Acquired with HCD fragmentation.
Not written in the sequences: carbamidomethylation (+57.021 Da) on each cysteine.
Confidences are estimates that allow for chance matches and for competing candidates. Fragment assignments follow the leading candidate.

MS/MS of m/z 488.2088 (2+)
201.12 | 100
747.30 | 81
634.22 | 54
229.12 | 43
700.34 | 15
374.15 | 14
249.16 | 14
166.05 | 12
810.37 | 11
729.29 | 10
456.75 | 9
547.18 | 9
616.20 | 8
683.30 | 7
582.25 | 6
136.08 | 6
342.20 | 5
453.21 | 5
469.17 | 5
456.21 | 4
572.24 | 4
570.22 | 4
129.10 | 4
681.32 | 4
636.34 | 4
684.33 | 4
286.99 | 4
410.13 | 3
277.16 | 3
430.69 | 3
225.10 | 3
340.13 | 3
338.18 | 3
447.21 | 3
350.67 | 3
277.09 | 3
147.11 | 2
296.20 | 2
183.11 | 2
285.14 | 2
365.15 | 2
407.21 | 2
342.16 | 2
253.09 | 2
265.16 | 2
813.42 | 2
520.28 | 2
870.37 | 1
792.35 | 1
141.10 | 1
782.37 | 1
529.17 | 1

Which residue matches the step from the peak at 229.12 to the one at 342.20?
With a residue mass of 113.08, leucine or isoleucine (L/I) matches the gap of 113.08.

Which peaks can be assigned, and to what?
| m/z | ion |
|---|---|
| 166.05 | y1 |
| 201.12 | a2 |
| 225.10 | int SH |
| 229.12 | b2 |
| 253.09 | int HD |
| 277.09 | y2-H2O |
| 338.18 | int ISH |
| 340.13 | int SHD |
| 342.16 | y6-CH4SO 2+ |
| 342.20 | b3 |
| 365.15 | y6-H2O 2+ |
| 374.15 | y6 2+ |
| 410.13 | y3 |
| 430.69 | y7 2+ |
| 453.21 | int ISHD |
| 456.21 | prec-CH4SO 2+ |
| 469.17 | int SHDE |
| 529.17 | y4-H2O |
| 547.18 | y4 |
| 570.22 | y5-CH4SO |
| 616.20 | y5-H2O |
| 634.22 | y5 |
| 681.32 | b6 |
| 683.30 | y6-CH4SO |
| 729.29 | y6-H2O |
| 747.30 | y6 |
| 782.37 | a7 |
| 792.35 | b7-H2O |
| 810.37 | b7 |

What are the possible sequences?
1. DLISHDEM[+15.9949] (confidence 99%)

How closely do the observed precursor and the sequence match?
Compared with the calculated m/z (488.2080), the error amounts to +1.6 ppm.

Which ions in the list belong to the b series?
b2, b3, b6 and b7.

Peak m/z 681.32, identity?
Identity of m/z 681.32: b6 - the first 6 residues (DLISHD), charge 1+.

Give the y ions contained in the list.
y1, y3, y4, y5, y6 and y7.